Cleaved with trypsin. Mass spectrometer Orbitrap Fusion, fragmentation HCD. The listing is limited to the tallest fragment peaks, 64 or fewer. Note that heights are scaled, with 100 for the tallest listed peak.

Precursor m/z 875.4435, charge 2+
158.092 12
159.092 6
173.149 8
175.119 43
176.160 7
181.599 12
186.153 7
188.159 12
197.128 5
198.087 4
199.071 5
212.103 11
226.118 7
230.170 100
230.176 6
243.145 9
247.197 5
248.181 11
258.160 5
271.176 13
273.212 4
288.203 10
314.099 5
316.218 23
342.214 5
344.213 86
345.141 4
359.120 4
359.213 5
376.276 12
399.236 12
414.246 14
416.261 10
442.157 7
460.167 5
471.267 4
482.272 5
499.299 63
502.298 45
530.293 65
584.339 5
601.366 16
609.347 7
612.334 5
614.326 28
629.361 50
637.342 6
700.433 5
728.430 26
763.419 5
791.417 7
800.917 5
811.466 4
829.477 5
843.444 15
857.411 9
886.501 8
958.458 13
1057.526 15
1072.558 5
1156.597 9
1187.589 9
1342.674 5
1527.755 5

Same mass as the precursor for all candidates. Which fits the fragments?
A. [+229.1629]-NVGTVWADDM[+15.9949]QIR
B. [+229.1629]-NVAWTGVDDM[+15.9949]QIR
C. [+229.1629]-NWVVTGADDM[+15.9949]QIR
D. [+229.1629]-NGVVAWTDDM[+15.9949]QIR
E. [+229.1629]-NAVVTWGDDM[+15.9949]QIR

C.

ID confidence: 0.99
Fragment assignments: y1-NH3 158.092, immonium W 159.092, y1 175.119, whole tag 230.170, y2-NH3 271.176, y2 288.203, a1 316.218, b1 344.213, int. TGAD 345.141, int. GADD 359.120, y3-NH3 399.236, y3 416.261, y4-CH4SO 499.299, a2 502.298, b2 530.293, a3 601.366, b3-NH3 612.334, y5-CH4SO 614.326, b3 629.361, a4 700.433, b4 728.430, b5-H2O 811.466, b5 829.477, p-CH4SO^2 843.444, y8-CH4SO 857.411, b6 886.501, y9-CH4SO 958.458, y10-CH4SO 1057.526, b8 1072.558, y11-CH4SO 1156.597, b9 1187.589, y12-CH4SO 1342.674